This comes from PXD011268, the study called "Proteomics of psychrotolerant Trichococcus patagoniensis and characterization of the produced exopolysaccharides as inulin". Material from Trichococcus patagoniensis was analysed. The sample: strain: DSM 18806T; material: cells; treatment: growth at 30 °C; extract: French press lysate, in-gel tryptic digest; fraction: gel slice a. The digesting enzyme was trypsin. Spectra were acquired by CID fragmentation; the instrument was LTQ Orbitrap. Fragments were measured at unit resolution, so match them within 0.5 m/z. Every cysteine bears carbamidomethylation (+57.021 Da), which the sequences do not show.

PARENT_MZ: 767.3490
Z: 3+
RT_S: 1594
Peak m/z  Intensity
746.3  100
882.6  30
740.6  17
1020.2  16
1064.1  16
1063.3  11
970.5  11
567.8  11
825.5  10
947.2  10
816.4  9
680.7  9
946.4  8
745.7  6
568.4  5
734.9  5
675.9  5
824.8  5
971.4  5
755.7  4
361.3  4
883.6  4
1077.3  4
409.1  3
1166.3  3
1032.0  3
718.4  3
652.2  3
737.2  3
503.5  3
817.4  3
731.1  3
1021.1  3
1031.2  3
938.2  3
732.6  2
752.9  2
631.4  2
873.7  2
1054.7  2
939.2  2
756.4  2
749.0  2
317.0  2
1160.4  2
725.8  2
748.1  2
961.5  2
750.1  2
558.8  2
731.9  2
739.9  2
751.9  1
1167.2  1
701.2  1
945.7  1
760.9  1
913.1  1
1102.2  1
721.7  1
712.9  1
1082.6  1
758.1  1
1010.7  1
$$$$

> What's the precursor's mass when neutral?
2299.025 Da, i.e. (m/z − 1.00728) × 3.

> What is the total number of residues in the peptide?
A total of 19 residues.

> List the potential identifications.
M[Oxidation]NFKDQGITDEMLERDADR
How sure: secure, 99%

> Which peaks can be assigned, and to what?
m/z 882.6: y15++
m/z 1020.2: y17++
m/z 1063.3: b18++
m/z 970.5: b16++
m/z 567.8: y9++
m/z 680.7: y17+++
m/z 946.4: y16++
m/z 675.9: y11++
m/z 824.8: y14++
m/z 361.3: y3
m/z 409.1: b3
m/z 1166.3: b10
m/z 718.4: y18+++
m/z 652.2: b5
m/z 732.6: y12++
m/z 631.4: y16+++
m/z 1167.2: b10 13C

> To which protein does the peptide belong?
Aldehyde-alcohol dehydrogenase (C8U37_1337, A0A2T5I843), residues 816 to 834.

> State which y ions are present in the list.
y3, y9, y11, y12, y14, y15, y16, y17 and y18.

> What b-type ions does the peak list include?
b3, b5, b10, b16 and b18.